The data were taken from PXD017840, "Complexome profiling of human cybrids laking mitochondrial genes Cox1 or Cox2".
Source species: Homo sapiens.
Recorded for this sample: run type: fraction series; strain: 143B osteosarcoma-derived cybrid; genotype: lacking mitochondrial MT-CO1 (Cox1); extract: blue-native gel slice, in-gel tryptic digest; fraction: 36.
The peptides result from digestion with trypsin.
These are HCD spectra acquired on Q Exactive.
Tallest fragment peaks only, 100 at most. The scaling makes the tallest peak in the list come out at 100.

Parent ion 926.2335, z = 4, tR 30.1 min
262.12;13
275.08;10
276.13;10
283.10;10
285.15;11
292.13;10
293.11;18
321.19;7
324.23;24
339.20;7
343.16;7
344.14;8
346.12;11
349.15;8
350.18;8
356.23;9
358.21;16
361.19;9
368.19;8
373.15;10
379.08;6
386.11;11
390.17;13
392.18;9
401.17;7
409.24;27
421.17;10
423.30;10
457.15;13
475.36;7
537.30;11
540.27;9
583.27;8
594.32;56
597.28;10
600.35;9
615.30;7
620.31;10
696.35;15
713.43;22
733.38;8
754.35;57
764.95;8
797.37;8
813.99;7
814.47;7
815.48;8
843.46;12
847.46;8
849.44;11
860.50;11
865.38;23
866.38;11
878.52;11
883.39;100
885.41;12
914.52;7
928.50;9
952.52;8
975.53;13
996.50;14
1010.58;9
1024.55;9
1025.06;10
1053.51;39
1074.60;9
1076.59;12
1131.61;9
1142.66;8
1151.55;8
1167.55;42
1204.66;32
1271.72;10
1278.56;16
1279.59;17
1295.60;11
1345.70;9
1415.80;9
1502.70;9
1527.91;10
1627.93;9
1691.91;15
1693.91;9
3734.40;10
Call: LNKPFLFDTKPLIVQYEVNFQNGIEC(+57.02)GGAYVK [99%]
Chemical formula: C172H261N41O48S | Precursor mass error: +2.3 ppm | Cleavages seen: 18 of 31 | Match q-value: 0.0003 | Order taken from the database: L1-K3, P4-F5, P11-I13, Q15-F20, G28-A29, Y30-K32
Peaks accounted for: 262.12 int(NF), 275.08 int(C(+57.02)GG), 276.13 int(FQ), 285.15 int(NGI), 292.13 int(QY), 293.11 int(YE), 324.23 int(PLI), 339.20 b3-NH3, 343.16 int(EVN), 346.12 int(C(+57.02)GGA), 349.15 int(GGAY), 356.23 b3, 358.21 int(PFL), 361.19 int(VNF), 390.17 int(NFQ), 409.24 y3, 421.17 int(QYE), 423.30 int(PLIV), 537.30 y5, 594.32 y6, 600.35 b5, 620.31 int(PFLFD), 713.43 b6, 754.35 y7, 813.99 b14++, 843.46 b7-NH3, 860.50 b7, 865.38 y8-H2O, 866.38 y8-NH3, 883.39 y8, 975.53 b8, 996.50 y9, 1053.51 y10, 1076.59 b9, 1167.55 y11, 1204.66 b10, 1278.56 y12-NH3, 1295.60 y12, 1527.91 b13